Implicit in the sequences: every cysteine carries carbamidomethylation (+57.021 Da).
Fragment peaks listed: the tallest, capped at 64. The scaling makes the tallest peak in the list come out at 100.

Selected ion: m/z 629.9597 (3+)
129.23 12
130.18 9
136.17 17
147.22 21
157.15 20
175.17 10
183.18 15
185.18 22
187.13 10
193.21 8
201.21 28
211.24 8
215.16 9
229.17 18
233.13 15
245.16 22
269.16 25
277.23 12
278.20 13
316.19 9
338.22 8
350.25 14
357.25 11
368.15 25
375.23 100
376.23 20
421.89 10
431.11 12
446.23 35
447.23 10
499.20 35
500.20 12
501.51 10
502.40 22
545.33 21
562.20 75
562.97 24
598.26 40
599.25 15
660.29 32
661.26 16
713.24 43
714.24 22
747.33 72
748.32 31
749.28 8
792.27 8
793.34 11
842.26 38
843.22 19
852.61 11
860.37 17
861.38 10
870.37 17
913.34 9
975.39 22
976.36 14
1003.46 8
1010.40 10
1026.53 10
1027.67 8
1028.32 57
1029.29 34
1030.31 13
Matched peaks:
y1 147.22
y2 278.20
y3 375.23
y4 446.23
y5 545.33
y6 660.29
y7 747.33
y8 860.37
y9 975.39
b2 269.16
b3 368.15
b4 499.20
b5 598.26
b6 713.24
b7 842.26
b8 913.34
b9 1028.32
b9-18 1010.40
b10-18^2+ 562.20
b6^2+ or y3-18 357.25
b7^2+ or y8-18^2+ 421.89
y3 M+1 376.23
y4 M+1 447.23
b4 M+1 500.20
b5 M+1 599.25
y6 M+1 661.26
b6 M+1 714.24
y7 M+1 748.32
b7 M+1 843.22
y8 M+1 861.38
y9 M+1 976.36
b9 M+1 1029.29
Plausible peptides:
#1 HMVMVDEADLSDVAPMK - 0.99
Modifications: none; Formula: C79H130N20O27S3; Precursor mass error: -0.2 ppm; Share of listed intensity explained: 68%; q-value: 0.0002; Source protein: Integrator complex subunit 6 (IntS6, Q9W485)

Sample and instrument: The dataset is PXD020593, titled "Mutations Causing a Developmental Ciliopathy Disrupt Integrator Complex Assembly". The study covers Drosophila melanogaster and Homo sapiens. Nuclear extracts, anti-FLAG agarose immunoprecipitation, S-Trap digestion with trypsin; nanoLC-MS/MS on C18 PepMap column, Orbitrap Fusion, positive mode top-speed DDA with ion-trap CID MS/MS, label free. Proteolysis was carried out with trypsin. Measurements were performed with Orbitrap Fusion as the instrument. Low-resolution MS/MS; allow 0.5 m/z on fragment masses.